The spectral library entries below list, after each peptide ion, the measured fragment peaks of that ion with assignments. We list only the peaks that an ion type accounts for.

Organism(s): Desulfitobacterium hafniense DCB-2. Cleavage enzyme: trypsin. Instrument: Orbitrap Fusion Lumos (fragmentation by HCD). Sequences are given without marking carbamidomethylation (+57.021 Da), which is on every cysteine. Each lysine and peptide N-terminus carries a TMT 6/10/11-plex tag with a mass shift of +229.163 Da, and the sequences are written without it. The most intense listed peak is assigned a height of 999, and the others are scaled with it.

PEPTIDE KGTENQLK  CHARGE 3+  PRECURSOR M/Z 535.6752
230.173 999 = tag ion; 373.256 161 = b3++; 376.280 773 = y1; 437.778 372 = b4++; 489.365 526 = y2; 494.800 362 = b5++; 529.671 131 = precursor-H2O+++; 530.002 555 = precursor-NH3+++; 530.334 976 = precursor-NH3+++ isotope; 558.831 649 = b6++
615.373 166 = b7++; 615.874 225 = b7++ isotope; 617.425 209 = y3; 731.469 323 = y4; 860.513 121 = y5; 988.594 206 = b5; 1018.583 280 = y7; 1116.653 162 = b6
Conf.: 99%